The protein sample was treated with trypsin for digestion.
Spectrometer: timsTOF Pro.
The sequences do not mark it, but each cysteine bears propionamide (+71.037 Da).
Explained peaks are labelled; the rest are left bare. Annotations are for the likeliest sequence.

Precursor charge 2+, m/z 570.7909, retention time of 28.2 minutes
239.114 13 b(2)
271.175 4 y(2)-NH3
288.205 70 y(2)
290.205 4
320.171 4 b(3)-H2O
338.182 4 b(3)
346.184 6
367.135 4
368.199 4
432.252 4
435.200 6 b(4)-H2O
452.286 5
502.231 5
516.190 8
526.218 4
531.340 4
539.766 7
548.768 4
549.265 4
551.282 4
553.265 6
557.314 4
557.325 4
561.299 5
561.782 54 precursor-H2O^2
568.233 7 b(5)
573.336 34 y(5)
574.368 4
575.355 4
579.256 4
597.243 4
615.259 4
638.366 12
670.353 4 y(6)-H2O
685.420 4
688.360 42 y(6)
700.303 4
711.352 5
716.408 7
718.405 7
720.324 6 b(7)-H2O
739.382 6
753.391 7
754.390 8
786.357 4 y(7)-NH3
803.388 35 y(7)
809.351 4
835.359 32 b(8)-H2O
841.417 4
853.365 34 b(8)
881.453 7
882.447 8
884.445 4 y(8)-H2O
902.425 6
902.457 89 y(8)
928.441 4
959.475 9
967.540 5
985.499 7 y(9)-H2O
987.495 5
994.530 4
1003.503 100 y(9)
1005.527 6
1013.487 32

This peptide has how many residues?
Number of residues: 10.

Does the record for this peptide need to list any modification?
None to report.

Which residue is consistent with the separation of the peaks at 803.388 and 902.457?
Between the peaks lies a gap of 99.069, matching valine (V), for which the residue mass is 99.068.

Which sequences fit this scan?
HTVDDGLDIR
How sure: 0.99
Runners-up: none in contention

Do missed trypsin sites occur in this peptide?
The peptide contains none.

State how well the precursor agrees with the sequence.
Calculated m/z 570.7858 implies an error of +8.9 ppm.

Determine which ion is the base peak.
The signal at m/z 1003.503 corresponds to y(9), namely the last 9 residues (TVDDGLDIR), charge 1+.

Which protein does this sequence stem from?
Cullin-associated NEDD8-dissociated protein 1 (CAND1, Q86VP6), residues 1073 to 1082.